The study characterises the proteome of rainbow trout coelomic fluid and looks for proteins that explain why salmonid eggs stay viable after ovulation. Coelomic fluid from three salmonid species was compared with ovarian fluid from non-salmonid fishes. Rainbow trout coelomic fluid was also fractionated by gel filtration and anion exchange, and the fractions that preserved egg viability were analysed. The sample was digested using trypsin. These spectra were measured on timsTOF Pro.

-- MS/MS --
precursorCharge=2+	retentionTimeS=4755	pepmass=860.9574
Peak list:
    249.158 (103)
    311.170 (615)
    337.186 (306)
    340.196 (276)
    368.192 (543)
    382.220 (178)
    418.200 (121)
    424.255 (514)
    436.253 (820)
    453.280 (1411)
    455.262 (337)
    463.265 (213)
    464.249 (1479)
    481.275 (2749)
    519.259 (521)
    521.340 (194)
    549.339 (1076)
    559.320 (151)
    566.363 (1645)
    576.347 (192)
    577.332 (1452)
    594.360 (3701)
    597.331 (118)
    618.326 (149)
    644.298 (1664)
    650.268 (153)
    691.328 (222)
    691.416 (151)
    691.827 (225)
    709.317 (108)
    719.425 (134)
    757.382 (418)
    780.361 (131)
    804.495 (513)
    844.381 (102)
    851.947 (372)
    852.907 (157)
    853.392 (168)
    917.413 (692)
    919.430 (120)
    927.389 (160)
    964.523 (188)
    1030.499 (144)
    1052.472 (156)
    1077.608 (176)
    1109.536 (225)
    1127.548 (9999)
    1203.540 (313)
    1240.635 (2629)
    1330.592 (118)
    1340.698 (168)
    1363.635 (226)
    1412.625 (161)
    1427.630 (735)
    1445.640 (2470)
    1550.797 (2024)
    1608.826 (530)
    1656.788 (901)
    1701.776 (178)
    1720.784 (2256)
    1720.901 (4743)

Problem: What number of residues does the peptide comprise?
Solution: 16 residues.

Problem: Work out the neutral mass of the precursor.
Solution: Using (m/z − 1.00728) × 2, the mass is 1719.900 Da.

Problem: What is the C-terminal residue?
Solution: R = arginine.

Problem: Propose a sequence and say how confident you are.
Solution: {"LGPNVLPIC(cam)LPEADGR": "99%"}

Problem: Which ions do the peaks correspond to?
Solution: 1127.548 is y10, 1720.901 is precursor, 594.360 is b6, 481.275 is b5, 1240.635 is y11, 1550.797 is y14, 644.298 is y6, 566.363 is a6, 464.249 is b5-NH3, 577.332 is b6-NH3, 453.280 is a5, 917.413 is y8, 311.170 is int(PNV), 368.192 is int(GPNV), 424.255 is int(PNVL), 804.495 is b8, 757.382 is y7, 851.947 is precursor-H2O^2, 1109.536 is y10-H2O, 463.265 is b5-H2O, 576.347 is b6-H2O, 964.523 is b9, 1077.608 is b10, 691.416 is b7, 1030.499 is y9, 418.200 is y4